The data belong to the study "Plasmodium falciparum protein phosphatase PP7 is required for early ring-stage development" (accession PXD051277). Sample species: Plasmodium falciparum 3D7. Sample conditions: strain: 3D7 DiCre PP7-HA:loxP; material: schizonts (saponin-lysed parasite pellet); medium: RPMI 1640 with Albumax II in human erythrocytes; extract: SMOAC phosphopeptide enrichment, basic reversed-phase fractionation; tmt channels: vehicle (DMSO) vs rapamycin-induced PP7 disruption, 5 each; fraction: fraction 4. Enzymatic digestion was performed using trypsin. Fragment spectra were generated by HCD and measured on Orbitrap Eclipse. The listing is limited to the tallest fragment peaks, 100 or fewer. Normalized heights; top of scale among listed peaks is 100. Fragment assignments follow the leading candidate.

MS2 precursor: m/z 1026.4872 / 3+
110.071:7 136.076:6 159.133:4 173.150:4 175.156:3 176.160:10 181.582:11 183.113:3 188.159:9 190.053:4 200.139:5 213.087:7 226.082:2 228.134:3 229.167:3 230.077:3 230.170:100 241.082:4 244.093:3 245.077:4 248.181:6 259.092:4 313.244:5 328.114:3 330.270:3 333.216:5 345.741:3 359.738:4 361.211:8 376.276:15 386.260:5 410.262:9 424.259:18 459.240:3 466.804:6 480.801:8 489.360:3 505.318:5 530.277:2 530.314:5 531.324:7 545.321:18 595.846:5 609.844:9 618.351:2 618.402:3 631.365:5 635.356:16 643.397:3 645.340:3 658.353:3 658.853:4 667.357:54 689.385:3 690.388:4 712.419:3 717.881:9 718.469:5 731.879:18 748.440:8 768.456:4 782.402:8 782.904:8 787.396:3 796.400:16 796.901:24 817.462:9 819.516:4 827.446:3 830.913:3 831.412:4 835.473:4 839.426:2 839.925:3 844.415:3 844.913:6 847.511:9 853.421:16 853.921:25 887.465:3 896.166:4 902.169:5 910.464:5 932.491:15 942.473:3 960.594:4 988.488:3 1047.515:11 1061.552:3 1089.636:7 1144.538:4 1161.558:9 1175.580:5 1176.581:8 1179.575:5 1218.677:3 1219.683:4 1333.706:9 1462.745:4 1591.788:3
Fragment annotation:
* 200.139 = internal NL-CO
* 226.082 = internal EN-H2O
* 228.134 = internal NL
* 230.077 = internal ND
* 230.170 = whole tag
* 241.082 = internal EE-H2O
* 244.093 = internal EN
* 245.077 = internal ED
* 259.092 = internal EE
* 333.216 = a(1)
* 359.738 = b(2)²⁺
* 361.211 = b(1)
* 424.259 = b(3)²⁺
* 480.801 = b(4)²⁺
* 530.314 = internal K[+229.1629]GD
* 545.321 = b(5)²⁺
* 609.844 = b(6)²⁺
* 635.356 = y(4)
* 643.397 = internal LK[+229.1629]GD
* 658.353 = b(7)-H2O²⁺
* 658.853 = b(7)-H2O²⁺ iso1
* 667.357 = b(7)²⁺
* 718.469 = b(2)
* 731.879 = b(8)²⁺
* 748.440 = y(5)
* 787.396 = b(9)-H2O²⁺
* 796.400 = b(9)²⁺
* 796.901 = b(9)²⁺ iso1
* 817.462 = y(6)-H3PO4
* 819.516 = a(3)
* 844.415 = b(10)-H2O²⁺
* 844.913 = b(10)-NH3²⁺
* 847.511 = b(3)
* 853.421 = b(10)²⁺
* 853.921 = b(10)²⁺ iso1
* 932.491 = y(7)-H3PO4
* 960.594 = b(4)
* 1047.515 = y(8)-H3PO4
* 1089.636 = b(5)
* 1161.558 = y(9)-H3PO4
* 1218.677 = b(6)
* 1219.683 = b(6) iso1
* 1333.706 = b(7)
* 1462.745 = b(8)
* 1591.788 = b(9)
Suggested sequence: [+229.1629]-MK[+229.1629]ELEEDEENLNDDS[+79.9663]LK[+229.1629]GDS (confident)
Formula: C116[13C]12H209N27[15N]3O52PS
Monoisotopic mass: 3076.4404 Da
Precursor mass error: -0.2 ppm
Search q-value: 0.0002
Order taken from the database: L11-S15, K17-S20